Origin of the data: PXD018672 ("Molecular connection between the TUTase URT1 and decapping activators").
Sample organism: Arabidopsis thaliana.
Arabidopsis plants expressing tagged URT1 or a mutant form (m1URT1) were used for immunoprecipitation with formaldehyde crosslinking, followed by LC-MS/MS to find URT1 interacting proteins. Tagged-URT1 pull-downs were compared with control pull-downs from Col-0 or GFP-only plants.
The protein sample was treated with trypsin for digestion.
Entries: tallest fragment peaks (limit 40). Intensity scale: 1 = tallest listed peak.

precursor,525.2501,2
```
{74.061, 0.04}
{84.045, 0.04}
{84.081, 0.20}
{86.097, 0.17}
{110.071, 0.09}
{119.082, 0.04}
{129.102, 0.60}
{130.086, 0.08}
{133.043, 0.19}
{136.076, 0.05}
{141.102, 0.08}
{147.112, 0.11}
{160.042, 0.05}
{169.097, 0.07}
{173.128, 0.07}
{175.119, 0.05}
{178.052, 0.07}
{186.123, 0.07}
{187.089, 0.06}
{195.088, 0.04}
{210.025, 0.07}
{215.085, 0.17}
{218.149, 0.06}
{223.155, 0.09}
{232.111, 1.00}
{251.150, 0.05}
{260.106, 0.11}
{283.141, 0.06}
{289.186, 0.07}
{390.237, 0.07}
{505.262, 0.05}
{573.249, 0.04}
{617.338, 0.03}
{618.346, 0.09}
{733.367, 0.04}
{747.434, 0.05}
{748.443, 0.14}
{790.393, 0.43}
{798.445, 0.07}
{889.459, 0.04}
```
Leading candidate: C(+57.02)VGDLDTAAK
Confidence in the match: almost certain
Bonds covered: 9 of 9
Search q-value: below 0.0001
Measured neutral mass: 1048.486 Da
Peak labels:
* 74.06 = T immonium
* 84.08 = K-NH3 immonium
* 86.10 = L/I immonium
* 129.10 = y1-H2O+
* 130.09 = y1-NH3+
* 133.04 = a1+
* 147.11 = y1+
* 218.15 = y2+
* 232.11 = a2+
* 260.11 = b2+
* 289.19 = y3+
* 390.24 = y4+
* 505.26 = y5+
* 618.35 = y6+
* 733.37 = y7+
* 790.39 = y8+
* 889.46 = y9+